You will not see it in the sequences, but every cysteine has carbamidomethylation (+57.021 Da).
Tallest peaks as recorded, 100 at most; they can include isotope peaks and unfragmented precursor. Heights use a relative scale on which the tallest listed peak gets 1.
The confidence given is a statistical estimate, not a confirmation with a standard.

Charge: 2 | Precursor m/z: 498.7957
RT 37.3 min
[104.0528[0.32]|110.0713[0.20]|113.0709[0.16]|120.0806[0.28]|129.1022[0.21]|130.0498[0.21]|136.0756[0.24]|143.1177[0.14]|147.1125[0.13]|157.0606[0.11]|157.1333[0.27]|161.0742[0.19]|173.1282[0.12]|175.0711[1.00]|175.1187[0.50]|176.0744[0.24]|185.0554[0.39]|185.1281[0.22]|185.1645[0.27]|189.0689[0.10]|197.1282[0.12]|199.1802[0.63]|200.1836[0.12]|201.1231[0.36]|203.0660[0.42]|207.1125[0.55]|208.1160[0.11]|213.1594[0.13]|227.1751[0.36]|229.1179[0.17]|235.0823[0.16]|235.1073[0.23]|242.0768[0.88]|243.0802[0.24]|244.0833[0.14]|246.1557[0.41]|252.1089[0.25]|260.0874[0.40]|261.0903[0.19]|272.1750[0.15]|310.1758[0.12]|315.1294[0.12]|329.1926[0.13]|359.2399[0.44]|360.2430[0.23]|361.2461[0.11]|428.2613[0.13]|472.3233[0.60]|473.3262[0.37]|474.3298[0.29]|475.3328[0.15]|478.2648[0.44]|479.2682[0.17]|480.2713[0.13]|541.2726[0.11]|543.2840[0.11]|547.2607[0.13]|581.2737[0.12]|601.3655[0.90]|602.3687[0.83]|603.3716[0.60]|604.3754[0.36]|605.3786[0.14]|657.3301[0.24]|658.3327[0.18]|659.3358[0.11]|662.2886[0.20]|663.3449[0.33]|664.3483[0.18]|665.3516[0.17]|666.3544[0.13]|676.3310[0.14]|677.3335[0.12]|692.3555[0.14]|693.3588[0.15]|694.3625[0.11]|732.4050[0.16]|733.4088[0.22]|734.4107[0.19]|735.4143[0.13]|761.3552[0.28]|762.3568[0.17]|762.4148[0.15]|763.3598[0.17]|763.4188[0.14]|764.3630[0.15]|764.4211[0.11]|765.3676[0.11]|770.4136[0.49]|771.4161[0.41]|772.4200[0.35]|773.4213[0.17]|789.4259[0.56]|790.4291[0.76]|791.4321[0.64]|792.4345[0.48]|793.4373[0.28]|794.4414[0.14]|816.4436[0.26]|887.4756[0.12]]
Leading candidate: LLINDVGPR
Confidence: 0.90
Modified residues: none | Calculated mass: 995.5764 Da | Error: +0.5 ppm | Matched intensity: 15% | Bonds covered: 6 of 8 | Neutral mass: 995.577 Da
Peak annotations: 175.1187 y1+, 199.1802 a2+, 200.1836 a2+ isotope, 227.1751 b2+, 329.1926 y3+, 428.2613 y4+, 543.2840 y5+, 657.3301 y6+, 658.3327 y6+ isotope, 659.3358 y6+ 2nd isotope, 770.4136 y7+, 771.4161 y7+ isotope, 772.4200 y7+ 2nd isotope, 773.4213 y7+ 3rd isotope

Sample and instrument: The enzyme used for digestion was trypsin. How were the spectra acquired? On Orbitrap Fusion, using HCD.